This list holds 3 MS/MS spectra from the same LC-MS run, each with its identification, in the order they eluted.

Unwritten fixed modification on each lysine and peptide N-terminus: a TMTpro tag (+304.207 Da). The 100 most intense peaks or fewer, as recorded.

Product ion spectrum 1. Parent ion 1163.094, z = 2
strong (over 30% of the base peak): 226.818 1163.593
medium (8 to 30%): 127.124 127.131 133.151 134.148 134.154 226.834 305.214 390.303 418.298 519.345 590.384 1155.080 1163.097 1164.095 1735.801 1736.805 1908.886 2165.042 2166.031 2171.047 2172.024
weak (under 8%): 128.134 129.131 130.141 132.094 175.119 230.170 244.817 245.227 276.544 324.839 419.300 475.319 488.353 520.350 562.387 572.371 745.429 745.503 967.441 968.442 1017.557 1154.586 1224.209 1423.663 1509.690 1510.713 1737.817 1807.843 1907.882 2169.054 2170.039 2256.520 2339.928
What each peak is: y1+ at 175.119, y7+ at 967.441, y12+ at 1509.690, y14+ at 1735.801, y16+ at 1907.882, b1+ at 418.298, b2+ at 519.345, b3+ at 590.384, b7+ at 1017.557, b3-H2O+ at 572.371, a1+ at 390.303, a3+ at 562.387, parent-NH3++ at 1154.586, parent++ at 1163.097, intact tag at 305.214, reporter at 127.124, reporter at 127.131, reporter at 128.134, reporter at 129.131, reporter at 130.141, reporter at 133.151, reporter at 134.148, reporter at 134.154, b1+ M+1 at 419.300, b2+ M+1 at 520.350, y7+ M+1 at 968.442, parent-NH3++ M+1 at 1155.080, y16+ M+1 at 1908.886
Possible sequences:
- LTAPESNLEVSYQNYHR, 90%
Formula: C96[13C]7H158N26[15N]2O33
Calculated mass: 2324.1722 Da
Matched intensity: 43%

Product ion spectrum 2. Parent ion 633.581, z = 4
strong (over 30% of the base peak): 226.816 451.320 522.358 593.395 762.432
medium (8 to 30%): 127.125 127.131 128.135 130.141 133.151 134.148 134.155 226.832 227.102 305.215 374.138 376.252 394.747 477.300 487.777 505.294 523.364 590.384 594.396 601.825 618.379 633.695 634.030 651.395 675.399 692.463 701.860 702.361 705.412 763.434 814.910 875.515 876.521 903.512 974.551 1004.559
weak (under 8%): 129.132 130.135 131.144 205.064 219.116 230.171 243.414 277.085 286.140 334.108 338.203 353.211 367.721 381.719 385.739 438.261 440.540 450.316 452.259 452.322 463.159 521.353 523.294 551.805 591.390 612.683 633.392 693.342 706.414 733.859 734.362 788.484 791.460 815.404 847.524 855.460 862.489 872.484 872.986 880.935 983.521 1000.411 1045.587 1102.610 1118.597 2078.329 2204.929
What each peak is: y1+ at 451.320, y2+ at 522.358, y3+ at 593.395, y4+ at 692.463, b1+ at 376.252, b2+ at 477.300, b3+ at 590.384, b4+ at 705.412, b5+ at 762.432, b6+ at 875.515, b7+ at 1004.559, b8+ at 1118.597, a6+ at 847.524, internal PE at 227.102, internal EM(ox) at 277.085, internal IDG at 286.140, internal PEM(ox) at 374.138, internal NM(ox)NS at 463.159, intact tag at 305.215, reporter at 127.125, reporter at 127.131, reporter at 128.135, reporter at 129.132, reporter at 130.135, reporter at 130.141, reporter at 131.144, reporter at 133.151, reporter at 134.148, reporter at 134.155, y1+ M+1 at 452.322, y2+ M+1 at 523.364, b3+ M+1 at 591.390, y3+ M+1 at 594.396, b4+ M+1 at 706.414, b5+ M+1 at 763.434, b6+ M+1 at 876.521
Possible sequences:
- ATIDGLENM(ox)NSPEM(ox)VAAK, 99%
Formula: C94[13C]14H181N23[15N]4O37S2
Calculated mass: 2530.2904 Da
Matched intensity: 60%
Apparently also in the isolation window: AELGLDAAGM(ox)EAK, 3+, precursor 634.02. Ions: b2+ at 505.294, b3+ at 618.379, b4+ at 675.399, b5+ at 788.484, y5+ at 855.460, b6+ at 903.512, b7+ at 974.551, b8+ at 1045.587, b9+ at 1102.610

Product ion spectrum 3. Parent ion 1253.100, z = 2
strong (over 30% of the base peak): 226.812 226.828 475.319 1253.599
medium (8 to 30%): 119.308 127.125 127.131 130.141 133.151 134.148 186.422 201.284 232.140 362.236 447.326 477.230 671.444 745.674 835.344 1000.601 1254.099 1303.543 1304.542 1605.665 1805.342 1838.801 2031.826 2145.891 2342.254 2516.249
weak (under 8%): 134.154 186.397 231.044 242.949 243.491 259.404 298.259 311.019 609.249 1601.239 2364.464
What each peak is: y2+ at 232.140, y5+ at 609.249, y7+ at 835.344, y11+ at 1303.543, b1+ at 362.236, b2+ at 475.319, b4+ at 671.444, b7+ at 1000.601, a2+ at 447.326, reporter at 127.125, reporter at 127.131, reporter at 130.141, reporter at 133.151, reporter at 134.148, reporter at 134.154, y11+ M+1 at 1304.542
Possible sequences:
- GLPVTEVSDYTGFPEMMDGR, 90%
Formula: C103[13C]7H170N24[15N]2O36S2
Calculated mass: 2504.1888 Da
Matched intensity: 38%

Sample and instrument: The protease used was trypsin. Instrument of acquisition: Orbitrap Fusion Lumos.